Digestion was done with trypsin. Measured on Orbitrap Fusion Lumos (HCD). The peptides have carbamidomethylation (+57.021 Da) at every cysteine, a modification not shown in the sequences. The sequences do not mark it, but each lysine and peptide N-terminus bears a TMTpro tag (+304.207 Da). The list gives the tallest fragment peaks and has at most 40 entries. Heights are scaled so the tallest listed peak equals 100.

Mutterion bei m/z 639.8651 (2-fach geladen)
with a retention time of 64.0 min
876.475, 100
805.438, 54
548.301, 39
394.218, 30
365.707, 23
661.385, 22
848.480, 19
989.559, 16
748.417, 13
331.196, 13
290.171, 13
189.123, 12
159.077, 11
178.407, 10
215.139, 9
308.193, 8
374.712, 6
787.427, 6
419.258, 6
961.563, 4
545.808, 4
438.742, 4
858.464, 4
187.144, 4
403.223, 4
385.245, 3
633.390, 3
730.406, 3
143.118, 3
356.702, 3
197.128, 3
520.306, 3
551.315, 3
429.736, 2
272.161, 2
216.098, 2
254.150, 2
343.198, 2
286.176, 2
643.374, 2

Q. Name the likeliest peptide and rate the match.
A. NELSGALTGL
ID confidence: secure

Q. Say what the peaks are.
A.
* 159.077 = TG internal
* 187.144 = LT-CO internal
* 189.123 = y2
* 197.128 = LT-H2O internal
* 215.139 = LT internal
* 216.098 = SGA internal
* 272.161 = y3-H2O
* 286.176 = ALT internal
* 290.171 = y3
* 343.198 = GALT internal
* 385.245 = y4-H2O
* 419.258 = b1
* 520.306 = a2
* 548.301 = b2
* 633.390 = a3
* 643.374 = b3-H2O
* 661.385 = b3
* 730.406 = b4-H2O
* 748.417 = b4
* 787.427 = b5-H2O
* 805.438 = b5
* 848.480 = a6
* 858.464 = b6-H2O
* 876.475 = b6
* 961.563 = a7
* 989.559 = b7

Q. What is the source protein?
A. Threonine--tRNA ligase 1, cytoplasmic (TARS1, P26639), residues 443 to 452.

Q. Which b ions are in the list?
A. b1, b2, b3, b4, b5, b6 and b7.

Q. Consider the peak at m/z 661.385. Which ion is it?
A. m/z: 661.385 | Ion: b3 | Description: the first 3 residues (NEL), charge 1+

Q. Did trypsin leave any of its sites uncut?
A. None present.